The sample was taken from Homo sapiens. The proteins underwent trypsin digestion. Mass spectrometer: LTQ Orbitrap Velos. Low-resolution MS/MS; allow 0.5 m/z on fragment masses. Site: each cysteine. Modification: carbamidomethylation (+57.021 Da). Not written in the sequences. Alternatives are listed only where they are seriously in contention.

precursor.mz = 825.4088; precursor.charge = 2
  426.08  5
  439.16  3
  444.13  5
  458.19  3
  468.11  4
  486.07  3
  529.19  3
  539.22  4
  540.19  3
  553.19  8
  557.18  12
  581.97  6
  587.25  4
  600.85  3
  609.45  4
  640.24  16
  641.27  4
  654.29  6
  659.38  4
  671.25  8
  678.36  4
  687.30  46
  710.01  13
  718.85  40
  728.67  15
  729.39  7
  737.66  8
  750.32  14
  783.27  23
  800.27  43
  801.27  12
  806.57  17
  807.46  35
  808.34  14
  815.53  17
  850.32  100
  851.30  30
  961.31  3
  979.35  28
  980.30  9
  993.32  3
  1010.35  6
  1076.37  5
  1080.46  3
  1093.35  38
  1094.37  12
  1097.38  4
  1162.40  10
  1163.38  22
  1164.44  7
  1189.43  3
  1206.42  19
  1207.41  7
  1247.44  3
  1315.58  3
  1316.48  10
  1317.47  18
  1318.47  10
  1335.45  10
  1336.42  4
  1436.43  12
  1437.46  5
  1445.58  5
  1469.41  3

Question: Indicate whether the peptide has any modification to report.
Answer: Yes: a heavy SILAC label on R14.

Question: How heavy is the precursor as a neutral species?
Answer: From (m/z − 1.00728) × 2 we get 1648.803 Da.

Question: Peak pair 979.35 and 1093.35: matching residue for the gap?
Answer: It works out to 114.00, which fits asparagine (N) (residue mass 114.04).

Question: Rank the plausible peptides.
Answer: {"NVTELNEPLSNEER(+6)": "99%"}

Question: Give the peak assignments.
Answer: b4-H2O+ 426.08, y3+ 439.16, b4+ 444.13, a5+ 529.19, b5-H2O+ 539.22, y4+ 553.19, b5+ 557.18, y5+ 640.24, y5+ isotope 641.27, b6-NH3+ 654.29, b6+ 671.25, y12++ 718.85, b7-NH3+ 783.27, b7+ 800.27, b7+ isotope 801.27, y7+ 850.32, y7+ isotope 851.30, y8-H2O+ 961.31, y8+ 979.35, y8+ isotope 980.30, b9-NH3+ 993.32, b9+ 1010.35, y9-NH3+ 1076.37, b10-NH3+ 1080.46, y9+ 1093.35, y9+ isotope 1094.37, b10+ 1097.38, y10-NH3+ 1189.43, y10+ 1206.42, y10+ isotope 1207.41, y11-H2O+ 1317.47, y11+ 1335.45, y11+ isotope 1336.42

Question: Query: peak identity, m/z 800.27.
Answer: m/z 800.27 = b7+; the first 7 residues (NVTELNE), charge 1+.

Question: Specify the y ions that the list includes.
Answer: y3, y4, y5, y7, y8, y9, y10, y11 and y12.

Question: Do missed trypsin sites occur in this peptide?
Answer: Zero.